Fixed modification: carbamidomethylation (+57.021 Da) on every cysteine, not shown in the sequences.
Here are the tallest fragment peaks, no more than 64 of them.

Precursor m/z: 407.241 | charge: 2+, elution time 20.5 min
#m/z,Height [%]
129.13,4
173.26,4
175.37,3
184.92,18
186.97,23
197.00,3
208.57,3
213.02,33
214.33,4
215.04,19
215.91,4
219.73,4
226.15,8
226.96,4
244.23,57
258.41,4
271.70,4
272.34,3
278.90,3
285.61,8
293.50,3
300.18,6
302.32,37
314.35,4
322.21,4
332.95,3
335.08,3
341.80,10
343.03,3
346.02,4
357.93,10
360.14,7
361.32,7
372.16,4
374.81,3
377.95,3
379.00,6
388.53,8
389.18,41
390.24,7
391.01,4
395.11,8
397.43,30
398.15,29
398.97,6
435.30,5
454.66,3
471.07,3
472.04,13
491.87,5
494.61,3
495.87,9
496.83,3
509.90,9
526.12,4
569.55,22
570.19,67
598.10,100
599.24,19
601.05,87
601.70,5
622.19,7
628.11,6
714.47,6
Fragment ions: [(244.23, "y2 +PK"), (472.04, "y4 +ID"), (601.05, "y5 +E"), (357.93, "y6++ +L"), (213.02, "b2 +VL"), (341.80, "b3 +E"), (570.19, "b5 +ID"), (184.92, "a2"), (398.15, "parent-H2O++")]
Sequences that fit:
1. VLEIDPK (85%)
Formula: C37H64N8O12; Calculated mass: 812.4644 Da; Backbone bonds with an ion: 4 of 6; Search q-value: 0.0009; Order not shown by the fragments: I4-D5, P6-K7

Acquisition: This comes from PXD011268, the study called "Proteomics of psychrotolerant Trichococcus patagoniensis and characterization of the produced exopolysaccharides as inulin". Taxonomy: Trichococcus patagoniensis. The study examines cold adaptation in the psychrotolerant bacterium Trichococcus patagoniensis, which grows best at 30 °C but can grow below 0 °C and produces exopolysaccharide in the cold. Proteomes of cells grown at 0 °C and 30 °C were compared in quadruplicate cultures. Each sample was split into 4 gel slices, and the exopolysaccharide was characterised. Experimental condition: strain: DSM 18806T; material: cells; treatment: growth at 30 °C; extract: French press lysate, in-gel tryptic digest; fraction: gel slice d. The protease used was trypsin. Tandem mass spectra were obtained on LTQ Orbitrap by means of CID fragmentation. Fragment masses are of low resolution, good to about 0.5 m/z.